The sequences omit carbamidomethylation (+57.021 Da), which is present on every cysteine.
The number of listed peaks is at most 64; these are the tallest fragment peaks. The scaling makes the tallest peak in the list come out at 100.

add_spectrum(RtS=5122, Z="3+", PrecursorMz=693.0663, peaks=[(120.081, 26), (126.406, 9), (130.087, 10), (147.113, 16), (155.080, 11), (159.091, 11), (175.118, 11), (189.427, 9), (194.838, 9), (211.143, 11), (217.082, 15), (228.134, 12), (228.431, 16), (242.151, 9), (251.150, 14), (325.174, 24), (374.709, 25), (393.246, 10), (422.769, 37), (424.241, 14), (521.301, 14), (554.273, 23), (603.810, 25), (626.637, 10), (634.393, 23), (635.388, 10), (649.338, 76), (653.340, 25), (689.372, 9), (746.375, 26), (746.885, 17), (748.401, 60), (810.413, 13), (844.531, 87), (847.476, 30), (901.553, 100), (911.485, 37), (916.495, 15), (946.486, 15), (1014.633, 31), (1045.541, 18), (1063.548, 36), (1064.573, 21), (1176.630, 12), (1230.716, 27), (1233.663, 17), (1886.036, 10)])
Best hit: IHVGNQVVSELGPIIQFVK
Probability: 0.99
PTMs: none | Formula: C96H157N25O26 | Error: +1.9 ppm | Protein's organism: Rattus norvegicus | Observed mass: 2076.177 Da
Assigned peaks: imm(F) = 120.081, y1-NH3 = 130.087, y1 = 147.113, int(GP) = 155.080, int(PI) = 211.143, int(SE) = 217.082, int(QV) = 228.134, int(IQ) = 242.151, b2 = 251.150, b6++ = 325.174, b7++ = 374.709, y3 = 393.246, y7++ = 422.769, b8++ = 424.241, y4 = 521.301, y5 = 634.393, b6 = 649.338, b7 = 748.401, y7 = 844.531, b8 = 847.476, y8 = 901.553, b17++ = 916.495, y9 = 1014.633, b10-H2O = 1045.541, b10 = 1063.548, b11 = 1176.630, y11 = 1230.716, b12 = 1233.663

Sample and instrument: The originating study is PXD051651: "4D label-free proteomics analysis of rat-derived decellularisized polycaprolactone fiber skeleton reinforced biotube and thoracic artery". In terms of species, the sample is from Rattus norvegicus. The study profiles the proteins in two decellularized rat-derived scaffolds to judge their capacity to induce vascular regeneration as vascular grafts. It compares a decellularized polycaprolactone fiber skeleton reinforced biotube with decellularized thoracic artery using label-free proteomics. Decellularized scaffolds trypsin-digested; peptides separated on EASY-nLC 1000 nano-UHPLC, NSI ionization, analysed label-free (4D) on Orbitrap Exploris 480. Sample conditions: material: decellularized polycaprolactone fiber reinforced biotube. Digestion protease: trypsin. The experiment used HCD for fragmentation.